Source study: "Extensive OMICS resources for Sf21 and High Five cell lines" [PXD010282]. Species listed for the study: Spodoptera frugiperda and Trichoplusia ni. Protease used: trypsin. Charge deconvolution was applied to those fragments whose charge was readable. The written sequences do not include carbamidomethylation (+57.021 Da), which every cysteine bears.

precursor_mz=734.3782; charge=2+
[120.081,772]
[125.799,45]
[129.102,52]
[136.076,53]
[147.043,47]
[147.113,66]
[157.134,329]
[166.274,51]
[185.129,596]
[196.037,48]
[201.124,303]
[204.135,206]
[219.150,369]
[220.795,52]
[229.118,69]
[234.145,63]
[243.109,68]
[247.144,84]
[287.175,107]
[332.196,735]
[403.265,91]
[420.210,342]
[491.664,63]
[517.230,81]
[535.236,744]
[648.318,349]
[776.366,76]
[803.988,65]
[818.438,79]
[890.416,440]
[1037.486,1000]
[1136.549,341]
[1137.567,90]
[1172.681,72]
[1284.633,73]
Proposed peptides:
1. ALFVFNQLN(deam)SEGK	99%
Modifications: deamidation on N9
Explained intensity: 88%
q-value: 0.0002
Observed mass: 1466.742 Da
Residues the ladder does not order: A1-L2, S10-E11
Identified fragments:
| m/z | ion |
|---|---|
| 120.081 | F immonium |
| 129.102 | y1-H2O+ |
| 147.113 | y1+ |
| 157.134 | a2+ |
| 185.129 | b2+ |
| 201.124 | internal LN(deam)-CO |
| 204.135 | y2+ |
| 219.150 | internal FV-CO |
| 229.118 | internal LN(deam) |
| 243.109 | internal NQ |
| 247.144 | internal FV |
| 332.196 | b3+ |
| 420.210 | y4+ |
| 517.230 | y5-H2O+ |
| 535.236 | y5+ |
| 648.318 | y6+ |
| 776.366 | y7+ |
| 890.416 | y8+ |
| 1037.486 | y9+ |
| 1136.549 | y10+ |